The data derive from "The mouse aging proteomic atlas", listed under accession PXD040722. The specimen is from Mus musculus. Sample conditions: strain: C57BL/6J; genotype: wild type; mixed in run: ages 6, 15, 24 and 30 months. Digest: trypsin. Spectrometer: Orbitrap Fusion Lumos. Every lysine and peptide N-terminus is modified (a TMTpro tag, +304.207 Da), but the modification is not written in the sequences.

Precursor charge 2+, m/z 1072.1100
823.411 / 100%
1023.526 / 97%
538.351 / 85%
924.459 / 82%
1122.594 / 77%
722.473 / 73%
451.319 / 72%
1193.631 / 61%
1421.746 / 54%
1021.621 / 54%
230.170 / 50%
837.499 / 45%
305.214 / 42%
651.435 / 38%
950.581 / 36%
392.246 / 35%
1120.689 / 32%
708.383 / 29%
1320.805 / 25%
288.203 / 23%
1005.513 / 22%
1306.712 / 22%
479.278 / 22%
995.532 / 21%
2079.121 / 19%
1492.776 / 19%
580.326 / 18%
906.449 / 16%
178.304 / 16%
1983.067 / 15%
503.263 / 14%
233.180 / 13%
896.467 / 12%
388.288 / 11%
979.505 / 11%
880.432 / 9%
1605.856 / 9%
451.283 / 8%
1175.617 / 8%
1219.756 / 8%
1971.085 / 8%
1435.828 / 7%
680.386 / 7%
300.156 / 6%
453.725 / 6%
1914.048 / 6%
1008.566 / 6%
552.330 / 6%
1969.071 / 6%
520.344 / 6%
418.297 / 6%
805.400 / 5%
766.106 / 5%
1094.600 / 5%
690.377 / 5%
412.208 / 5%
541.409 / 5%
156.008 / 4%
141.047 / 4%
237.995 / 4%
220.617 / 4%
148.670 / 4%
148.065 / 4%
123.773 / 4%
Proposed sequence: SSTQDTVVALDALSK, very high
Mods: only the fixed ones; Molecular formula: C80[13C]14H161N19[15N]4O32; Mass error: +1.2 ppm; Share of listed intensity explained: 83%; Backbone bonds with an ion: 14 of 14
Annotation:
300.156  internal-ALD
305.214  intact tag
392.246  b1
451.283  a2
451.319  y1
479.278  b2
520.344  y2-H2O
538.351  y2
552.330  a3
580.326  b3
651.435  y3
680.386  a4
690.377  b4-H2O
708.383  b4
722.473  y4
805.400  b5-H2O
823.411  b5
837.499  y5
896.467  a6
906.449  b6-H2O
924.459  b6
950.581  y6
995.532  a7
1005.513  b7-H2O
1021.621  y7
1023.526  b7
1094.600  a8
1120.689  y8
1122.594  b8
1175.617  b9-H2O
1193.631  b9
1219.756  y9
1306.712  b10
1320.805  y10
1421.746  b11
1435.828  y11
1492.776  b12
1605.856  b13